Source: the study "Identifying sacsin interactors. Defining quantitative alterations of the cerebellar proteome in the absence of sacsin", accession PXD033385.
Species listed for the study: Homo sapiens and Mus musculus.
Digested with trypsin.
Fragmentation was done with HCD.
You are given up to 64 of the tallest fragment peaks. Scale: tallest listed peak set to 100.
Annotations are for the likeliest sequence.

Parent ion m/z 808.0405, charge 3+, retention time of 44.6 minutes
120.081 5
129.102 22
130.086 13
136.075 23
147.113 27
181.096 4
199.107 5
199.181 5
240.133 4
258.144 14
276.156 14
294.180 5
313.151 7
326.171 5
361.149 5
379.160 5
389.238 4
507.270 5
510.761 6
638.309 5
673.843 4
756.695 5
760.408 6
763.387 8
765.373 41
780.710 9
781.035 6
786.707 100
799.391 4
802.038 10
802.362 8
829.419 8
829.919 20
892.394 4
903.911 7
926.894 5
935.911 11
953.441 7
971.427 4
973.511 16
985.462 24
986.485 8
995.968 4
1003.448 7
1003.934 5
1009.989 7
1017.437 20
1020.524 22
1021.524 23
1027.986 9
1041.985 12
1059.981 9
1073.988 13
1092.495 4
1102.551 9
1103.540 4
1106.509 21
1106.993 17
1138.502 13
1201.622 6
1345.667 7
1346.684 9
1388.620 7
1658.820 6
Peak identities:
147.113 → y1 +K
276.156 → y2 +E
389.238 → y3 +I
507.270 → y8++
892.394 → b15++
935.911 → b16++ +S
1017.437 → b17++ +Y
1073.988 → b18++ +I
1138.502 → b19++ +E
129.102 → y1-H2O
130.086 → y1-NH3
258.144 → y2-H2O
926.894 → b16-H2O++
786.707 → p-CH4SO+++
802.038 → p-H2O+++
802.362 → p-NH3+++
120.081 → imm. F
136.075 → imm. Y
Match: ASERAEM[+15.9949]M[+15.9949]ELNDRFASYIEK (fairly confident, 90%)
Mods: oxidation on M7 and oxidation on M8; Formula: C101H160N28O37S2; Explained intensity: 42%; Backbone bonds with an ion: 6 of 19; Order taken from the database: A1-D12, R13-A15